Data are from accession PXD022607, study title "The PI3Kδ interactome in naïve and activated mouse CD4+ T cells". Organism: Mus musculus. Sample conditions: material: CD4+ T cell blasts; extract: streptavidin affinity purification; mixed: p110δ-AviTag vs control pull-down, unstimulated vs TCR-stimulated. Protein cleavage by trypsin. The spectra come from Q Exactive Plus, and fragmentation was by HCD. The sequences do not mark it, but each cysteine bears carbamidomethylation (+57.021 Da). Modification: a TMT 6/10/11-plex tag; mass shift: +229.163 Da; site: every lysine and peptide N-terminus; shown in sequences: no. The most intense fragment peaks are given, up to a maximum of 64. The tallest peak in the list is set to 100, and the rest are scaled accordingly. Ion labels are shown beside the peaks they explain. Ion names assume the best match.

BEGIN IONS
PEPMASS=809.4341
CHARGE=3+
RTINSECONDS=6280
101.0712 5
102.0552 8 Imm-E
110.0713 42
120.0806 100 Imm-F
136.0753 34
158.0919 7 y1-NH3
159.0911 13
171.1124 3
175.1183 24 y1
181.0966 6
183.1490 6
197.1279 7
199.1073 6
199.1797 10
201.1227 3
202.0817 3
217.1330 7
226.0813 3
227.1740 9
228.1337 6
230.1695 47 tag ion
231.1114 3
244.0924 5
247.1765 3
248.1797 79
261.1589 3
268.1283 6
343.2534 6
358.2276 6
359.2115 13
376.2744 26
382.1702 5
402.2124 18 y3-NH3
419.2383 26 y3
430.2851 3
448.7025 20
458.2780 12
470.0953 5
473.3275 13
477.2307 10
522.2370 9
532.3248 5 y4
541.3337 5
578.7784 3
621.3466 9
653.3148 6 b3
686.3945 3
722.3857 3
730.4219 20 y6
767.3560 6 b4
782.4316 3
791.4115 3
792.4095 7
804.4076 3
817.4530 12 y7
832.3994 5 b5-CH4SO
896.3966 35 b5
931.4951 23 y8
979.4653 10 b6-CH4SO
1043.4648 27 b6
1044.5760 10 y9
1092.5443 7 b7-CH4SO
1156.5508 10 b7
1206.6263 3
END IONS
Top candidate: M(ox)FENEFLLLLNSPTIPFR [0.99]
Modified residues: oxidation on M1
Chemical formula: C111[13C]4H177N24[15N]O30S
Theoretical neutral mass: 2425.2918 Da
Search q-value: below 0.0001
Taxon: Mus musculus
Stretches of unproven order: M1-E3, P13-T14, P16-F17